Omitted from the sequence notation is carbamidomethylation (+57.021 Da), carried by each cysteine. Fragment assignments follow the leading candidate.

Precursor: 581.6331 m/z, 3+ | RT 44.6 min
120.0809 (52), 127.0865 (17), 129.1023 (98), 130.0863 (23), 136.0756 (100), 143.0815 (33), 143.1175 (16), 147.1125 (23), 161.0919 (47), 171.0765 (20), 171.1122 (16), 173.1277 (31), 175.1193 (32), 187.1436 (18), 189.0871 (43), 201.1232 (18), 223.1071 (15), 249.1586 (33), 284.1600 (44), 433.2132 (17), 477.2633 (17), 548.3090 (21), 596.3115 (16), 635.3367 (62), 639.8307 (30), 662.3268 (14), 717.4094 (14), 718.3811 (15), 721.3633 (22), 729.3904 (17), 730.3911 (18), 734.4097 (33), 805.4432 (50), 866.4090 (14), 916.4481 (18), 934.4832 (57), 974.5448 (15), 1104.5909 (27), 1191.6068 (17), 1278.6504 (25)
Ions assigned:
y1-18: 129.1023
y1-17: 130.0863
imm(Y): 136.0756
GL-28 internal: 143.1175
y1: 147.1125
a2: 161.0919
b2-18: 171.0765
GL internal: 171.1122
b2: 189.0871
b3-18: 284.1600
y4: 477.2633
y5: 548.3090
y12^2: 596.3115
y6: 635.3367
y13^2: 639.8307
y14^2: 721.3633
y7: 734.4097
y8: 805.4432
y9: 934.4832
y11: 1104.5909
y12: 1191.6068
y13: 1278.6504
Ranking:
* STIYSSGLEAVSASKDK: 0.99
Chemical formula: C74H123N19O29
Theoretical neutral mass: 1741.8734 Da
Mass error: +2.3 ppm
Matched intensity: 67%
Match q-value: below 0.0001
Organism: Dreissena polymorpha
Measured neutral mass: 1741.877 Da
Order not shown by the fragments: S1-T2, G7-L8, S14-D16

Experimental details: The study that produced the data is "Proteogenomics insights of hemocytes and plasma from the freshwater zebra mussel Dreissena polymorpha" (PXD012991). The sample comes from Dreissena polymorpha. Digestion was done with trypsin. Data were collected on Q Exactive.